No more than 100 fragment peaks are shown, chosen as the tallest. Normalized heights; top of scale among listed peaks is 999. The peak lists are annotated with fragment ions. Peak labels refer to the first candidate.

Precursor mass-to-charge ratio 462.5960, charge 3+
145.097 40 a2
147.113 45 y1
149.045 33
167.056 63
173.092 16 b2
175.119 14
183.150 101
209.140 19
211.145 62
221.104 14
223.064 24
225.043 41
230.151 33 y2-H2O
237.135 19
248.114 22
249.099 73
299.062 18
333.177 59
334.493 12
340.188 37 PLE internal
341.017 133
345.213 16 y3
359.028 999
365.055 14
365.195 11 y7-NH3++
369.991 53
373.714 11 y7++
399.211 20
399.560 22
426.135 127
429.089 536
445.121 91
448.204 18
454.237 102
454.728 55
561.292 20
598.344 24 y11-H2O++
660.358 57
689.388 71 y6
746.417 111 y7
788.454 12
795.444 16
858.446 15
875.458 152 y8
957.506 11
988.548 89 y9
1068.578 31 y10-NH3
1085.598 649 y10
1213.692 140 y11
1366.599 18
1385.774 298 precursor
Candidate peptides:
  ATKPLEGSTRPTK (confident)
Modified residues: none
Elemental formula: C59H104N18O20
Precursor error: -0.9 ppm
Explained intensity: 38%
Taxon: Mus musculus
Observed mass: 1384.766 Da
Order not shown by the fragments: A1-T2, S8-R10, P11-T12

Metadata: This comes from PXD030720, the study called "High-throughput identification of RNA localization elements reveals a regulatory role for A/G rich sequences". This sample is of Mus musculus origin. Sample conditions: material: RNA pull-down eluate from differentiated neuronal cell lysate; extract: desthiobiotinylated RNA affinity purification. enzyme=trypsin. The instrument used was Q Exactive HF. The software merged each recognised isotope cluster into one peak at charge 1.